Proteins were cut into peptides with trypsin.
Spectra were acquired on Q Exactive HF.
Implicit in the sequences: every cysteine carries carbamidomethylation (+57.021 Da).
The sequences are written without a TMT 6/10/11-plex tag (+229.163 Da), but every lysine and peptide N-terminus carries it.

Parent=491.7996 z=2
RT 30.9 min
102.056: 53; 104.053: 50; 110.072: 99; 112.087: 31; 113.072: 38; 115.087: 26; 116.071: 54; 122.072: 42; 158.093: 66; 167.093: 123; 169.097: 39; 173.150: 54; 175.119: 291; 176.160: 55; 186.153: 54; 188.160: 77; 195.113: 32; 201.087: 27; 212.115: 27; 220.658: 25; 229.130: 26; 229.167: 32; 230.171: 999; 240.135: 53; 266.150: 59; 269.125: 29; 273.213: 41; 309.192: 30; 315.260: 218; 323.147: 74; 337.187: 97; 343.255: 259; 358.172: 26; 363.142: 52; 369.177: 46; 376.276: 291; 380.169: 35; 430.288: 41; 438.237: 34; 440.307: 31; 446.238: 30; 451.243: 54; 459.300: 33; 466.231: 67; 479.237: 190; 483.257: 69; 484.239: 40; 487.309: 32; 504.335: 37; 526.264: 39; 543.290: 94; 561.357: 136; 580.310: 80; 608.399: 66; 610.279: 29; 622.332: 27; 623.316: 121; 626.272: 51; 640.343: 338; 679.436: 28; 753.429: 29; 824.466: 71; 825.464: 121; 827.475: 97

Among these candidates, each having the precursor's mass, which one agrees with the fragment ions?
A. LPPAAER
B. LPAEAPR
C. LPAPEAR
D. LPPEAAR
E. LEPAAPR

Answer A: LPPAAER.

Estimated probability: 99%
Fragment assignments: 102.056: E immonium, 112.087: R-NH3 immonium, 158.093: y1-NH3, 175.119: y1, 230.171: tag ion, 240.135: PAA internal, 266.150: PPA internal, 315.260: a1, 337.187: PPAA internal, 343.255: b1, 358.172: y3-NH3, 369.177: PAAE internal, 440.307: b2, 446.238: y4, 466.231: PPAAE internal, 526.264: y5-NH3, 543.290: y5, 608.399: b4, 622.332: y6-H2O, 623.316: y6-NH3, 640.343: y6, 679.436: b5